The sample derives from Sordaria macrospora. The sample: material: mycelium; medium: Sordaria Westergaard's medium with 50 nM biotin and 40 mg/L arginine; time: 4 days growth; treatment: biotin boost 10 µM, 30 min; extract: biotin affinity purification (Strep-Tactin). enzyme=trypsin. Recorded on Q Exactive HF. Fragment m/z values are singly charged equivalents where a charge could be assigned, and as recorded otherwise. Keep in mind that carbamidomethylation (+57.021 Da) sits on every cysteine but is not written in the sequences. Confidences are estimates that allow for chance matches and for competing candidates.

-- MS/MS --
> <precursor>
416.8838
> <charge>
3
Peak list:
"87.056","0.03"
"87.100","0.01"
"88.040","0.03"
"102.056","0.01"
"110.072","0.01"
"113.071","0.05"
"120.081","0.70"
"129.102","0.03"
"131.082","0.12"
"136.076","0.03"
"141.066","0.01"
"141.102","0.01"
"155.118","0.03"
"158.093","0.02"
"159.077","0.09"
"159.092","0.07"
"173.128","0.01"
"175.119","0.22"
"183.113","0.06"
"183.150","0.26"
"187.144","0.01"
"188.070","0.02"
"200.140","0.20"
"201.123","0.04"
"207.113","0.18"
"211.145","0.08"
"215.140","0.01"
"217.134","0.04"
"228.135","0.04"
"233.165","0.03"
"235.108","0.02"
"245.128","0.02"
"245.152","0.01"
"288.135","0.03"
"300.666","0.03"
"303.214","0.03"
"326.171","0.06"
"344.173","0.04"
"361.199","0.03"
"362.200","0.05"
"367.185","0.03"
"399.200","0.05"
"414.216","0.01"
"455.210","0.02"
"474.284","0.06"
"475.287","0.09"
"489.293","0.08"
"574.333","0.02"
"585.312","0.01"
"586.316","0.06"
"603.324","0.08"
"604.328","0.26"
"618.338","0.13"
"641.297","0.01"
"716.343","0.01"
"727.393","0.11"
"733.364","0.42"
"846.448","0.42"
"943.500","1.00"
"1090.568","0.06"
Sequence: ASFPLDEWKR (very strong)
Modifications: none
Calculated mass: 1247.6299 Da
Bond coverage: 8 of 9
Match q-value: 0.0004
Marked peaks: y7 = 943.500 | immonium F = 120.081 | y5 = 733.364 | y6 = 846.448 | internal PL-28 = 183.150 | y1 = 175.119 | internal SF-28 = 207.113 | y4 = 618.338 | a2 = 131.082 | b2 = 159.077 | y3 = 489.293 | internal PL = 211.145 | immonium W = 159.092 | internal PLD = 326.171 | y8 = 1090.568 | internal FP-28 = 217.134 | immonium D = 88.040 | y5^2+ = 367.185 | y4-18^2+ = 300.666 | y2 = 303.214 | b3-18 = 288.135 | y1-17 = 158.093 | internal FP = 245.128 | internal SF = 235.108 | b2-18 = 141.066 | internal PLDEW = 641.297 | y3^2+ = 245.152 | immonium E = 102.056 | y5-17 = 716.343